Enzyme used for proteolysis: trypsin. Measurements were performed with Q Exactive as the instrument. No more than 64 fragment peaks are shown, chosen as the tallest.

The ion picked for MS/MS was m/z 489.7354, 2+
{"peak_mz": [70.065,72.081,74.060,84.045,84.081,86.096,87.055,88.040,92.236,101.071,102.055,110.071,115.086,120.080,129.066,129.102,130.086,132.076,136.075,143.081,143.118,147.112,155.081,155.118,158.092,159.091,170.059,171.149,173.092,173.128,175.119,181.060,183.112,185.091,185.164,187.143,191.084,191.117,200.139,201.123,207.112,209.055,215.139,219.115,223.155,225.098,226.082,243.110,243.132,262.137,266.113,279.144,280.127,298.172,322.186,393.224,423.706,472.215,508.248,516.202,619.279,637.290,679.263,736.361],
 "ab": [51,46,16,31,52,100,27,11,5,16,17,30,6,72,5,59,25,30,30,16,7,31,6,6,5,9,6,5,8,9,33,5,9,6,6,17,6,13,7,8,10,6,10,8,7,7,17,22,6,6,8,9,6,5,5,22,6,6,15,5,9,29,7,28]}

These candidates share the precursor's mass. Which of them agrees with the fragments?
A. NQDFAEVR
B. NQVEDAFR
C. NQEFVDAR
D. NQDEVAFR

B - NQVEDAFR. Series b and y, matched ions: 3 for A, 7 for B, 3 for C and 5 for D.

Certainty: very strong, 99%
Fragment annotation: 120.080 -> imm. F, 72.081 -> imm. V, 175.119 -> y1, 84.045 -> imm. E-H2O, 637.290 -> y5, 736.361 -> y6, 87.055 -> a1, 243.110 -> b2, 393.224 -> y3, 102.055 -> imm. E, 226.082 -> b2-NH3, 101.071 -> imm. Q, 508.248 -> y4, 88.040 -> imm. D, 619.279 -> y5-H2O, 225.098 -> b2-H2O, 423.706 -> y7-H2O++, 158.092 -> y1-NH3, 322.186 -> y2